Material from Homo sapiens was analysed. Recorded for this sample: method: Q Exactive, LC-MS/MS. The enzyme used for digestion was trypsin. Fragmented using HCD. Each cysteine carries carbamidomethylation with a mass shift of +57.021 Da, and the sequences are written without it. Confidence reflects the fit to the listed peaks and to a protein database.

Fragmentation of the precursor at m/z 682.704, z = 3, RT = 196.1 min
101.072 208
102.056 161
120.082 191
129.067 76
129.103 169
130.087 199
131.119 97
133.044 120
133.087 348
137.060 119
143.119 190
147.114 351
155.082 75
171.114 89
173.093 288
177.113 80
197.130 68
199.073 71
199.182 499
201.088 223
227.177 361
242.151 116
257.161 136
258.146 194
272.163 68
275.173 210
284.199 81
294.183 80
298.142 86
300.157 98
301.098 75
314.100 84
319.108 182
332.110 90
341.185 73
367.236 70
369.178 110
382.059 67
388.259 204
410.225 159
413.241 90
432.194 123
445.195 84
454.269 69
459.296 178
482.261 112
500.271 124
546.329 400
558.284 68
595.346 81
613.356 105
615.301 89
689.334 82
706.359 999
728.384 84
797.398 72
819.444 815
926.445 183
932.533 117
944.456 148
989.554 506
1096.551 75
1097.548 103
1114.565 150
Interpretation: ILADSIN[+0.9840]SEIGILCSALQK
Estimated probability: 99%
PTMs: deamidation on N7
Protein match: Phenylalanine-4-hydroxylase (PAH, P00439)
Location: 432-450
Neutral mass: 2045.090 Da
Residues the ladder does not order: A3-D4, S8-E9
Assigned peaks:
147.114 y1
275.173 y2
388.259 y3
459.296 y4
546.329 y5
706.359 y6
819.444 y7
410.225 y7^2+
932.533 y8
989.554 y9
227.177 b2
413.241 b4
500.271 b5
613.356 b6
728.384 b7
944.456 b9
1114.565 b11
129.103 y1-H2O
130.087 y1-NH3
257.161 y2-H2O
258.146 y2-NH3
689.334 y6-NH3
482.261 b5-H2O
595.346 b6-H2O
797.398 b8-H2O
926.445 b9-H2O
1096.551 b11-H2O
1097.548 b11-NH3
199.182 a2
143.119 int IG-CO
171.114 int IG
242.151 int LQ
272.163 int SAL
284.199 int IGI
300.157 int LAD
301.098 int CSA-H2O
314.100 int N[+0.9840]SE-H2O
319.108 int CSA
332.110 int N[+0.9840]SE
432.194 int LCSA
445.195 int IN[+0.9840]SE
101.072 Imm-Q
102.056 Imm-E
133.044 Imm-C(cam)